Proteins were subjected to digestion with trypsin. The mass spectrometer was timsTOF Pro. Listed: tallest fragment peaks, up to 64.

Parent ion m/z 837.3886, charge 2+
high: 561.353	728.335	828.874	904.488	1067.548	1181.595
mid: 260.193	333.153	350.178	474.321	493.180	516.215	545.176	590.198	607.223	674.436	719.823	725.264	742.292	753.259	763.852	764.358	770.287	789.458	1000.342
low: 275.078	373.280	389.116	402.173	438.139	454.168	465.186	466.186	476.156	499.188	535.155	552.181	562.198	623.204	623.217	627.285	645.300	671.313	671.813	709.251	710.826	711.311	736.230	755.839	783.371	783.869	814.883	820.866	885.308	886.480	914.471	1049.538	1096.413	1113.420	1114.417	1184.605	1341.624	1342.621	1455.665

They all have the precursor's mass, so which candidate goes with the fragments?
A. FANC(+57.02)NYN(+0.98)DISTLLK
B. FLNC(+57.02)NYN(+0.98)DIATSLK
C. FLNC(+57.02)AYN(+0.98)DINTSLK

Choose A, FANC(+57.02)NYN(+0.98)DISTLLK.

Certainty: 99%
Explained peaks: 260.193 y2 | 275.078 int(NC(+57.02)) | 333.153 b3 | 373.280 y3 | 389.116 int(NC(+57.02)N) | 438.139 int(C(+57.02)NY) | 465.186 a4 | 474.321 y4 | 476.156 b4-NH3 | 493.180 b4 | 552.181 int(NC(+57.02)NY) | 561.353 y5 | 590.198 b5-NH3 | 607.223 b5 | 671.313 y11 2+ | 674.436 y6 | 719.823 y12-NH3 2+ | 728.335 y12 2+ | 742.292 a6 | 753.259 b6-NH3 | 763.852 y13 2+ | 764.358 y13 2+ iso1 | 770.287 b6 | 789.458 y7 | 828.874 prec-NH3 2+ | 885.308 b7 | 886.480 y8-H2O | 904.488 y8 | 1000.342 b8 | 1049.538 y9-H2O | 1067.548 y9 | 1113.420 b9 | 1114.417 b9 iso1 | 1181.595 y10 | 1341.624 y11 | 1342.621 y11 iso1 | 1455.665 y12